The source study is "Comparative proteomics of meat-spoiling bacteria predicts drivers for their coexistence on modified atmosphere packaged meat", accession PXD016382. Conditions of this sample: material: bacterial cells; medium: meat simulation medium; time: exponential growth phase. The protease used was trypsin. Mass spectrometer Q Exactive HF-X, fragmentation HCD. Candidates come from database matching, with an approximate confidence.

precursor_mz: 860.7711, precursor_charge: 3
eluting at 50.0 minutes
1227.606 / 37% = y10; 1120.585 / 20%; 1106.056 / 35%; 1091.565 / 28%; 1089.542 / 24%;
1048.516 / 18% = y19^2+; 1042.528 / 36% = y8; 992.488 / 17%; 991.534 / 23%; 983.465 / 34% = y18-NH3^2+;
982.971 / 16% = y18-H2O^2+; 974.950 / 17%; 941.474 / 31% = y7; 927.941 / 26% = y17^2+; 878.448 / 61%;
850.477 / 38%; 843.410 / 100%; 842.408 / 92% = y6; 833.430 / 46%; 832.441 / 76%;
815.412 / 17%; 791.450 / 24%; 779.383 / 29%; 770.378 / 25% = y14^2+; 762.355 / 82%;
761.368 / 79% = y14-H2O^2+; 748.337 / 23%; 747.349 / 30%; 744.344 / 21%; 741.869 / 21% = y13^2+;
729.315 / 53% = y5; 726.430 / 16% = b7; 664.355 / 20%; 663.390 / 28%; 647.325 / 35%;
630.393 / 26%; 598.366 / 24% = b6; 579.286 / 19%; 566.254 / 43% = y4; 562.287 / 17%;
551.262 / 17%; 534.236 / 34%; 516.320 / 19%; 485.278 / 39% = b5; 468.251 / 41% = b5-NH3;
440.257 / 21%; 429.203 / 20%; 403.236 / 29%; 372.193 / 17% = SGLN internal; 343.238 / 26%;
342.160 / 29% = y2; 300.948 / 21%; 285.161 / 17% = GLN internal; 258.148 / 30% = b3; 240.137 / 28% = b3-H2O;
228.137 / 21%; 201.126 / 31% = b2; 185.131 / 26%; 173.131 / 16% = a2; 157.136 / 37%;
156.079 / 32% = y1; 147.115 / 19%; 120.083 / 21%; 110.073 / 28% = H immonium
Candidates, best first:
1. ISGLNIQSNNGPSAGQTVLYSHWH: fair, 65%
2. ISGINIQSNNGPSAGQTVIYSHWH: speculative, 35%
The sequence fits with Ile and with Leu.
Precursor neutral mass: 2579.291 Da